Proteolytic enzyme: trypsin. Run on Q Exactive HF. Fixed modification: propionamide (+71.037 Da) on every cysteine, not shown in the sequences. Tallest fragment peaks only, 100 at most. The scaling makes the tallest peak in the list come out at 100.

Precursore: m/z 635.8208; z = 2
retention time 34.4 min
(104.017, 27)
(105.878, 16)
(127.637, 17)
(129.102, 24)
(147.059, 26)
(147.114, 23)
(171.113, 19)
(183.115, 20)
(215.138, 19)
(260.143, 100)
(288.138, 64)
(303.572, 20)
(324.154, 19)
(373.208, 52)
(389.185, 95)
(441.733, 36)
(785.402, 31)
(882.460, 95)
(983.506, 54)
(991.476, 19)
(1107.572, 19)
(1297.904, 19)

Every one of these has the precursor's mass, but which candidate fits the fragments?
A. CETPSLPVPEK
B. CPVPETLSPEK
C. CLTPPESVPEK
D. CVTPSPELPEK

Answer C: CLTPPESVPEK. In terms of matched b and y ions, the counts are 2 for A, 2 for B, 8 for C and 2 for D.

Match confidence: secure
Peaks accounted for: 147.114 is y1, 373.208 is y3, 785.402 is y7, 882.460 is y8, 441.733 is y8(2+), 983.506 is y9, 288.138 is b2, 389.185 is b3, 129.102 is y1-18, 147.059 is a1, 260.143 is a2, 215.138 is int LT, 324.154 is int PPE